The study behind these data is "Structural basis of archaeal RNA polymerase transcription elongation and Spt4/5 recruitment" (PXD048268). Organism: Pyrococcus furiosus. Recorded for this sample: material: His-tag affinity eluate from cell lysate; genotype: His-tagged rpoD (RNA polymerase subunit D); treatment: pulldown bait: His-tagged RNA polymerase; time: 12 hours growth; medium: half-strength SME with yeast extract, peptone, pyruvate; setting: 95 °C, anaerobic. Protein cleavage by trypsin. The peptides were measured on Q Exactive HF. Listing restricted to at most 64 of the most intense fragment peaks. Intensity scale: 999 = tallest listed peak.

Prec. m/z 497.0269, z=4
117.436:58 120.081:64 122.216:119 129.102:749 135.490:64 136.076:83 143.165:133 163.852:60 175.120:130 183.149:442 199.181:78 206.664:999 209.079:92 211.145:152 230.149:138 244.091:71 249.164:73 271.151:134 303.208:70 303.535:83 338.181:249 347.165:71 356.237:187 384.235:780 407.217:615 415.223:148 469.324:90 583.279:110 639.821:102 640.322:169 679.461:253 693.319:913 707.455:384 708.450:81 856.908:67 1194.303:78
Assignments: 175.120 (y1 +R) | 338.181 (y2 +Y) | 693.319 (y5 +PEE) | 347.165 (y5^2) | 583.279 (y10^2) | 639.821 (y11^2 +L) | 271.151 (b2 +RN) | 384.235 (b3 +I) | 249.164 (b4^2 +I) | 707.455 (b6 +PI) | 356.237 (a3) | 679.461 (a6) | 244.091 (int GDA) | 136.076 (imm. Y)
Potential peptides:
1. RNIIPILGDATKPEEYR, probability 99%
Molecular formula: C88H145N25O27; Calculated mass: 1984.0742 Da; Mass error: +2.2 ppm; Bond coverage: 8 of 16; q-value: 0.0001; Protein match: Fibrillarin-like rRNA/tRNA 2'-O-methyltransferase (flpA, Q8U4M2); Neutral mass: 1984.078 Da; Stretches of unproven order: R1-N2, P5-I6, G8-K12, P13-E15